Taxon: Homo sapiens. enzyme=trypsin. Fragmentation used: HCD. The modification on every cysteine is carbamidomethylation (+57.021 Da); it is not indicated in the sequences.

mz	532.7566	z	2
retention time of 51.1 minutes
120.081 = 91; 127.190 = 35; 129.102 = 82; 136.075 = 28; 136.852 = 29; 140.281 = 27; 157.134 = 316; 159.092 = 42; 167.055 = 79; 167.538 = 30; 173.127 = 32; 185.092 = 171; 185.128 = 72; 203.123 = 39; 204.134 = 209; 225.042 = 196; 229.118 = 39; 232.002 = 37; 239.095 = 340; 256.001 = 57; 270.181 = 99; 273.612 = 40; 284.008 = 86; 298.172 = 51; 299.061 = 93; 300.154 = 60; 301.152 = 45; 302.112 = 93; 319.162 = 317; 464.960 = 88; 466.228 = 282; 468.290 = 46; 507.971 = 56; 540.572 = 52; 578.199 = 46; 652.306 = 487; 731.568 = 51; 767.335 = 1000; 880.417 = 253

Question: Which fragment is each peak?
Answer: y(2) +GK = 204.134, y(3) +D = 319.162, y(4) +F = 466.228, y(5) +W = 652.306, y(6) +D = 767.335, y(7) +I = 880.417, b(2) +[+42.0106]-AA = 185.092, b(3) +I = 298.172, y(1)-H2O = 129.102, y(3)-H2O = 301.152, a(3) = 270.181, AI-CO internal = 157.134, AI internal = 185.128, ID internal = 229.118, AID internal = 300.154, DW internal = 302.112, imm F = 120.081, imm W = 159.092

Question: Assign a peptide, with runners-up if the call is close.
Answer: [+42.0106]-AAIDWFDGK (0.99)